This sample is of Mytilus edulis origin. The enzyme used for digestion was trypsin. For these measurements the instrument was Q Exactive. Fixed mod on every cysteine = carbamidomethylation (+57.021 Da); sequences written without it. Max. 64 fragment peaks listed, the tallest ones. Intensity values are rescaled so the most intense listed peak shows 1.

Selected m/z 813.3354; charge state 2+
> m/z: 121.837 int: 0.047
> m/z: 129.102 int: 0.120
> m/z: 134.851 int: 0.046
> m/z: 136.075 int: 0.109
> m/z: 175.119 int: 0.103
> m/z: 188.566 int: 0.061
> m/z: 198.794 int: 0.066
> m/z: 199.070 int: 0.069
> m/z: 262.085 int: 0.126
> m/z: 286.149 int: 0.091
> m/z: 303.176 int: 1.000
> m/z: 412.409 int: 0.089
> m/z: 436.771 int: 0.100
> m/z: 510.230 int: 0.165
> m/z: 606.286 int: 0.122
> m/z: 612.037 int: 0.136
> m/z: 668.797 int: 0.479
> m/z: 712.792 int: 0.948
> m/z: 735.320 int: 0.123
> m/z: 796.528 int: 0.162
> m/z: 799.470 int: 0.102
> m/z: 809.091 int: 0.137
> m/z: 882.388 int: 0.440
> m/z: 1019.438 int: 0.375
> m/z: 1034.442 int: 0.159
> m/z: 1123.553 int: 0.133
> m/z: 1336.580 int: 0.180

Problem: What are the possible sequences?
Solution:
- CEPGYHFESTDQR (confidence 0.99)

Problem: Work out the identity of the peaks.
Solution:
immonium Y: 136.075
y1: 175.119
a2: 262.085
y2-NH3: 286.149
y2: 303.176
y8++: 510.230
y5: 606.286
y11++: 668.797
y6: 735.320
y7: 882.388
y8: 1019.438
y11: 1336.580

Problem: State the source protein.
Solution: Uncharacterized protein (MEDL_5060, A0A8S3Q620), residues 87 to 99.

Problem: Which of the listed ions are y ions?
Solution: y1, y2, y5, y6, y7, y8 and y11.

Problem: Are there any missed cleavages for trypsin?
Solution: The peptide contains none.